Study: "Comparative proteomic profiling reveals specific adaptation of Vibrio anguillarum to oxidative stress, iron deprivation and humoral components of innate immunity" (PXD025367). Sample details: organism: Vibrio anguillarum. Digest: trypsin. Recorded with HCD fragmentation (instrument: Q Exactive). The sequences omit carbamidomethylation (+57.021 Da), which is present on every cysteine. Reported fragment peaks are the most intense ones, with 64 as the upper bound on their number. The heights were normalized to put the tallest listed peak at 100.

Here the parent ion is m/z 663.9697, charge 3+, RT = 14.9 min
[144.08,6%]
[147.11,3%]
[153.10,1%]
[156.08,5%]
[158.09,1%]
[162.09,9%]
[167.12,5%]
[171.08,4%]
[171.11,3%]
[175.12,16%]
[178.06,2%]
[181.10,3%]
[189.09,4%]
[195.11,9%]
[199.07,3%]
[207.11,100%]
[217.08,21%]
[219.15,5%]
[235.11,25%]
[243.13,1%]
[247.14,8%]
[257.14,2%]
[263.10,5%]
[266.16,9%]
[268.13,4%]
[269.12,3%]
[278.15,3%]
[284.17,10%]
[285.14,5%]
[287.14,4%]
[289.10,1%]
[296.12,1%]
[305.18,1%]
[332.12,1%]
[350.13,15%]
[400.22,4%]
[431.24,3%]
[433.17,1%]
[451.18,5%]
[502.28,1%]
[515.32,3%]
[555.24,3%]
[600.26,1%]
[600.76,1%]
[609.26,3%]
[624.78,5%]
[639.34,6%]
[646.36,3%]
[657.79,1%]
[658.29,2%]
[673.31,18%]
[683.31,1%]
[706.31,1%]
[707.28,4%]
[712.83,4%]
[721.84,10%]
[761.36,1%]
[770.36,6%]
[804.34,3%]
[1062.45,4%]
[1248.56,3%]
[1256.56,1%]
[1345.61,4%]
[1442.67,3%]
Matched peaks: {"y1": 147.11, "y2": 284.17, "y3": 431.24, "y4": 502.28, "y5": 639.34, "y10": 1248.56, "y10^2": 624.78, "y11": 1345.61, "y11^2": 673.31, "y12": 1442.67, "y12^2": 721.84, "y13^2": 770.36, "b2": 235.11, "b3": 350.13, "b4": 451.18, "y2-H2O": 266.16, "y12-H2O^2": 712.83, "y13-H2O^2": 761.36, "b3-H2O": 332.12, "b4-H2O": 433.17, "a2": 207.11, "prec-NH3^3": 658.29, "internal PP-CO": 167.12, "internal DT-CO": 189.09, "internal PP": 195.11, "internal DT-H2O": 199.07, "internal DT": 217.08, "internal FH-CO": 257.14, "internal FD": 263.10, "internal FH": 285.14, "internal PPMEHD": 707.28}
Possible peptides: {"SFDTPPPPMEHDHAFHK": "99%"}
Molecular formula: C90H124N24O26S; Calculated monoisotopic mass: 1988.8839 Da; Error: +1.7 ppm; Matched intensity: 73%; Bonds covered: 11 of 16; Measured neutral mass: 1988.887 Da; Order not shown by the fragments: S1-F2, P8-D12